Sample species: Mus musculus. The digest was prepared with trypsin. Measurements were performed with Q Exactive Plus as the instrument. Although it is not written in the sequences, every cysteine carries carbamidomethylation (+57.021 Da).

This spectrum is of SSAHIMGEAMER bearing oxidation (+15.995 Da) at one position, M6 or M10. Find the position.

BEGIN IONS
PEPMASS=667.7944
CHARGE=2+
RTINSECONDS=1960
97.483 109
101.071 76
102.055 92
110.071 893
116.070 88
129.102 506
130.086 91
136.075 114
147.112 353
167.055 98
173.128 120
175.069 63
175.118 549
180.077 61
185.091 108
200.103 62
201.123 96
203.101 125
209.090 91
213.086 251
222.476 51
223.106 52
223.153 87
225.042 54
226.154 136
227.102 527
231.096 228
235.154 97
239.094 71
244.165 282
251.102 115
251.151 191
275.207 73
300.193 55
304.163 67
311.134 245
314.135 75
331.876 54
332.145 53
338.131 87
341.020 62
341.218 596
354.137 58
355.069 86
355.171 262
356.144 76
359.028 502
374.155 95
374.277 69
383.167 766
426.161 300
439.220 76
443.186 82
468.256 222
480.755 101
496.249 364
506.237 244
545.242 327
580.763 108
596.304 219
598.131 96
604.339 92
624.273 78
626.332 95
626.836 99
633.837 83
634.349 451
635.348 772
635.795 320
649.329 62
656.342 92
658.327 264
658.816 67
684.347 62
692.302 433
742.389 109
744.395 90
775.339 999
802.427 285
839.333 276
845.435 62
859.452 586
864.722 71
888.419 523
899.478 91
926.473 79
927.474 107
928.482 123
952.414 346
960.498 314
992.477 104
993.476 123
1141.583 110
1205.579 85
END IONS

The ions y(4)+ at 506.237 and y(6)+ at 692.302 fit M6 and not M10. The modification is on M6: SSAHIM[+15.9949]GEAMER.

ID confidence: 0.99
Marked peaks: 775.34 (y(7)-CH4SO+); 110.07 (immonium H); 383.17 (b(4)+); 175.12 (y(1)+); 888.42 (y(8)-CH4SO+); 692.30 (y(6)+); 496.25 (b(5)+); 952.41 (y(8)+); 545.24 (y(9)++); 635.80 (parent-CH4SO++); 839.33 (y(7)+); 355.17 (a(4)+); 506.24 (y(4)+); 468.26 (a(5)+); 580.76 (y(10)++); 102.06 (immonium E); 624.27 (y(11)++); 304.16 (y(2)+); 175.07 (b(2)+)